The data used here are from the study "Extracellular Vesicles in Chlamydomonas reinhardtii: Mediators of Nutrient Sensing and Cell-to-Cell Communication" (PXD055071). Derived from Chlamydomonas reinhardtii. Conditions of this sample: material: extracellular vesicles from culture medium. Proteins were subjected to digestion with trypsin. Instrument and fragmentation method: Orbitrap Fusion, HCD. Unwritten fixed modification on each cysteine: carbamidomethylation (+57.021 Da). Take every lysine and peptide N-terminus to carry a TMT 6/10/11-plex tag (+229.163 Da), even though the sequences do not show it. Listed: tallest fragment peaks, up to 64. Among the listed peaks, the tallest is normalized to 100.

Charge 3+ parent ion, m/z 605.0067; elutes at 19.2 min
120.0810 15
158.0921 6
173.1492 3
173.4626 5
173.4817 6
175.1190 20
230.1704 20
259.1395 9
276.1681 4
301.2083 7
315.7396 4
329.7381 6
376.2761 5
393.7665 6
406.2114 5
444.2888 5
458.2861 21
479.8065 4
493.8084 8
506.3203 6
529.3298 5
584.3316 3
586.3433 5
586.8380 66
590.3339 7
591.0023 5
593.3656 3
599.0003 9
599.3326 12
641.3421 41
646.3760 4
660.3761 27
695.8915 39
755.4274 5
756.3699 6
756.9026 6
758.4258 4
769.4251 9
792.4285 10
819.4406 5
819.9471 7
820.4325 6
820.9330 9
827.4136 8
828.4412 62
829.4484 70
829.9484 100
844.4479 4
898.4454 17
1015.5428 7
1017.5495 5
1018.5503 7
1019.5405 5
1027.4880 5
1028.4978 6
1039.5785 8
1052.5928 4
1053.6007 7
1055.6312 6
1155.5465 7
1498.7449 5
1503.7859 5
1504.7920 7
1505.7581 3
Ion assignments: immonium F at 120.0810, y1-NH3 at 158.0921, y1 at 175.1190, cleaved tag at 230.1704, y2-NH3 at 259.1395, y2 at 276.1681, b1 at 301.2083, b2^2+ at 329.7381, b3^2+ at 393.7665, y3-NH3 at 406.2114, b4^2+ at 458.2861, b5^2+ at 493.8084, b6^2+ at 529.3298, b7^2+ at 586.8380, p-H2O^3+ at 599.0003, p-NH3^3+ at 599.3326, y5 at 641.3421, b8^2+ at 660.3761, b9^2+ at 695.8915, y6 at 756.3699, y11^2+ at 756.9026, b10^2+ at 769.4251, b11^2+ at 819.9471, y7 at 827.4136, y8 at 898.4454, y9 at 1027.4880, y9 M+1 at 1028.4978, y10 at 1155.5465
Possible identities:
1. AKQEAADFAFTR (0.99)
Calculated mass: 1811.9936 Da | Precursor error: +2.6 ppm | Explained intensity: 49% | Cleavages seen: 11 of 11 | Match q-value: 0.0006 | Residues whose order the peaks leave open: none